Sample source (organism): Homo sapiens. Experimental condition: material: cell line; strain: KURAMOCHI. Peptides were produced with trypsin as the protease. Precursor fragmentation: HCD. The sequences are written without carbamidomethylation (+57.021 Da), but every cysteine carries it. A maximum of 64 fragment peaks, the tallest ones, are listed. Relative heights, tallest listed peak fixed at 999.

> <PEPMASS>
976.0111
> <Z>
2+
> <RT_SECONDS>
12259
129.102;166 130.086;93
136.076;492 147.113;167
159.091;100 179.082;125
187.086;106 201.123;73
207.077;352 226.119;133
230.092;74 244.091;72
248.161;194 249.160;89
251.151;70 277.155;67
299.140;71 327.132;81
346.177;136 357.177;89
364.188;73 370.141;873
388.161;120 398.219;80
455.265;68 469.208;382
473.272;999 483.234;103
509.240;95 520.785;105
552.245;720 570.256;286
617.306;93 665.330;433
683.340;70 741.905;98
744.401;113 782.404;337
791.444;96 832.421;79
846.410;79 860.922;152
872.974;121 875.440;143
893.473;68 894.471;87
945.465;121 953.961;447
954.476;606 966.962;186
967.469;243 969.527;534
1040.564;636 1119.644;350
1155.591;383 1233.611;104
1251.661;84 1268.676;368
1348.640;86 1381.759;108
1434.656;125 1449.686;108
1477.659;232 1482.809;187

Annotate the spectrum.
147.113 [y1 +K]; 969.527 [y8]; 1040.564 [y9 +A]; 520.785 [y9++]; 1155.591 [y10 +D]; 1268.676 [y11 +I]; 1381.759 [y12 +I]; 1482.809 [y13 +T]; 741.905 [y13++]; 791.444 [y14++ +V]; 872.974 [y15++ +Y]; 207.077 [b1 +(carb)-Y]; 370.141 [b2 +Y]; 469.208 [b3 +V]; 570.256 [b4 +T]; 683.340 [b5 +I]; 846.410 [b14++]; 129.102 [y1-H2O]; 130.086 [y1-NH3]; 552.245 [b4-H2O]; 665.330 [b5-H2O]; 179.082 [a1]; 201.123 [internal-VT]; 226.119 [internal-APG]; 346.177 [internal-YVT-H2O]; 364.188 [internal-YVT]; 136.076 [immonium Y]

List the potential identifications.
(carb)-YYVTIIDAPGHRDFIK
Probability: 99%

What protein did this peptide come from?
Elongation factor 1-alpha 1 (EEF1A1, P68104), residues 85 to 100; it is shared, with other genes numbering 1.

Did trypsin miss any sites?
1 skipped, after R12.

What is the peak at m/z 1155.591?
That's y10 at m/z 1155.591, in other words the last 10 residues (DAPGHRDFIK), charge 1+.